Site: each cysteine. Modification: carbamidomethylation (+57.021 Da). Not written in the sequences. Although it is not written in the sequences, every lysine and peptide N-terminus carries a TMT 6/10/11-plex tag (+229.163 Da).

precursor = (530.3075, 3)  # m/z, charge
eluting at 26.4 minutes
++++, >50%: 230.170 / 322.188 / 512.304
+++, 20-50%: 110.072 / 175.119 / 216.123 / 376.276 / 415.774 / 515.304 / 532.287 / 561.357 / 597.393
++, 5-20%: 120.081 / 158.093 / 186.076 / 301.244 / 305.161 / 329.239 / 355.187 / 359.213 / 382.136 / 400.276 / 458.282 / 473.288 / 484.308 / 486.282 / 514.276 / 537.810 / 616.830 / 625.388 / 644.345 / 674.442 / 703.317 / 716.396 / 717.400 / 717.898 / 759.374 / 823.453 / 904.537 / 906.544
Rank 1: VADEDRLGQK, very strong
Modifications: only the fixed ones
Chemical formula: C62[13C]8H119N17[15N]2O22
Precursor mass error: +1.3 ppm
Cleavages seen: 8 of 9
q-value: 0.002
Source protein: CapZ-interacting protein (Rcsd1, Q3UZA1)
Residues: 323-332
Organism: Mus musculus
Assignments: intact tag at 230.170 | a1 at 301.244 | b1 at 329.239 | y1 at 376.276 | b2 at 400.276 | y5^2 at 415.774 | y6^2 at 473.288 | b3 at 515.304 | y7^2 at 537.810 | y3 at 561.357 | b4 at 644.345 | y4 at 674.442 | b5 at 759.374

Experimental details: The sample under study is from Mus musculus. Experimental condition: strain: C57BL/6 background; material: tibialis anterior muscle; health: mixed: healthy and Duchenne muscular dystrophy models; time: 16 weeks of age; multiplexed genotypes: wild type, mdx, mdx52 (3 mice each); fraction: IEF fraction 50. The proteins had been digested by trypsin. The instrument in this experiment was Q Exactive; ions were fragmented by HCD.